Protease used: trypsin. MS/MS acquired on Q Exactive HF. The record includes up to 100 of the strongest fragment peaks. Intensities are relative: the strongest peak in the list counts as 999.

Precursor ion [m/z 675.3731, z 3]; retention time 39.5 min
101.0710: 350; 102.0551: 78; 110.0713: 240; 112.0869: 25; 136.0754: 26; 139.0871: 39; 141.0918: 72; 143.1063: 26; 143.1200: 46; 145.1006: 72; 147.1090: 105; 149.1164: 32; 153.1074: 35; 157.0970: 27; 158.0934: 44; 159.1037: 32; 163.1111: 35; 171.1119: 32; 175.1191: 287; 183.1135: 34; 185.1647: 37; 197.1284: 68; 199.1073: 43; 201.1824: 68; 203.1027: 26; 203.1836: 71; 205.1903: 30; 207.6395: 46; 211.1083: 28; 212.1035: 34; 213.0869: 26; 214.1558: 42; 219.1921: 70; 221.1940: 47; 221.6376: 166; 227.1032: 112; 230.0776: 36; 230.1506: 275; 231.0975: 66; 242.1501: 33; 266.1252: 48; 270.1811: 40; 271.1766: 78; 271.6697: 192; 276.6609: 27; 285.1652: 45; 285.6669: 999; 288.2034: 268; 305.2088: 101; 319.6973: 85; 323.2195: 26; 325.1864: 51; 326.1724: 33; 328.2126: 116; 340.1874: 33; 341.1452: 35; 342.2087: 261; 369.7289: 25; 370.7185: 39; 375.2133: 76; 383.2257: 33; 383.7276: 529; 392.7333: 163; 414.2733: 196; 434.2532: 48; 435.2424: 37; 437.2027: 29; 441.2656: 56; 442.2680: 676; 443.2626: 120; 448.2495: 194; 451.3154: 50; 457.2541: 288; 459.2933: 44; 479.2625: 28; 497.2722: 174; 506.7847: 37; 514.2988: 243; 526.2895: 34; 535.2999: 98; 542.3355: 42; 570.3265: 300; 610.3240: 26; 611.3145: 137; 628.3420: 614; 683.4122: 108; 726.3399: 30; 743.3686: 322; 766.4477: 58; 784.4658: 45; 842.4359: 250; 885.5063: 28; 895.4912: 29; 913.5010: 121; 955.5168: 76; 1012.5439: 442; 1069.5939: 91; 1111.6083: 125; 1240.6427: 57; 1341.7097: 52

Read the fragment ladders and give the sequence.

At charge 3+, a precursor m/z of 675.3731 gives a neutral mass of 2023.097 Da.

In the y series, reading runs from the C-terminus and begins at water plus a proton (19.018):
y1 175.1191: +156.1013 = R
y2 288.2034: +113.0843 = L/I
y4 514.2988: +226.0954 = a gap that may be E + P (this step gives no order)
y5 628.3420: +114.0432 = N
y6 743.3686: +115.0266 = D
y7 842.4359: +99.0673 = V
y8 955.5168: +113.0809 = L/I
y9 1012.5439: +57.0271 = G
y10 1111.6083: +99.0644 = V
y11 1240.6427: +129.0344 = E
y12 1341.7097: +101.0670 = T
Spacing between the final y ion and MH+: 682.40 = residues not identified by this step

b ions, from the N-terminus, starting at a proton (1.007):
b1 442.2680: +441.2607 = H with the terminal +304.21
b2 570.3265: +128.0585 = Q
b3 683.4122: +113.0857 = L/I
b4 784.4658: +101.0536 = T
b5 913.5010: +129.0352 = E
b? 1069.5939: +156.0929 = a gap that may be R, or G + V (this step gives no order)

That gives (+304.21)-HQLTEVGLVDN(226.0954 Da)LR; these steps do not settle the rest. I and L are not distinguished.

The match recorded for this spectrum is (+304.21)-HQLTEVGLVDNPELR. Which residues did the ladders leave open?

PE weighs 226.095, for the gap of 226.0954.
The peptide's calculated mass is 2023.101 Da.

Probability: 0.99
Assigned peaks: 285.6669 is b2^2, 442.2680 is b1, 628.3420 is y5, 383.7276 is b4-H2O^2, 1012.5439 is y9, 101.0710 is Q immonium, 743.3686 is y6, 570.3265 is b2, 457.2541 is b5^2, 175.1191 is y1, 288.2034 is y2, 342.2087 is b3^2, 842.4359 is y7, 514.2988 is y4, 110.0713 is H immonium, 414.2733 is a1, 448.2495 is b5-H2O^2, 497.2722 is y4-NH3, 221.6376 is b1^2, 392.7333 is b4^2, 611.3145 is y5-NH3, 1111.6083 is y10, 913.5010 is b5, 227.1032 is int(PE), 683.4122 is b3, 535.2999 is b7^2, 1069.5939 is b7, 271.1766 is y2-NH3, 102.0551 is E immonium, 955.5168 is y8, 231.0975 is int(TE), 766.4477 is b4-H2O, 1240.6427 is y11, 1341.7097 is y12, 784.4658 is b4, 158.0934 is y1-NH3, 199.1073 is int(PE-CO), 214.1558 is int(QL-CO), 542.3355 is a2, 270.1811 is int(VGL), 506.7847 is b6^2, 230.0776 is int(DN), 341.1452 is int(NPE), 526.2895 is b7-H2O^2, 212.1035 is int(NP), 340.1874 is int(PEL), 242.1501 is int(QL), 171.1119 is int(GL), 726.3399 is y6-NH3, 895.4912 is b5-H2O, 885.5063 is a5, 157.0970 is int(VG), 276.6609 is b2-H2O^2, 213.0869 is int(TE-H2O), 610.3240 is y5-H2O, 203.1027 is int(TE-CO), 112.0869 is R-NH3 immonium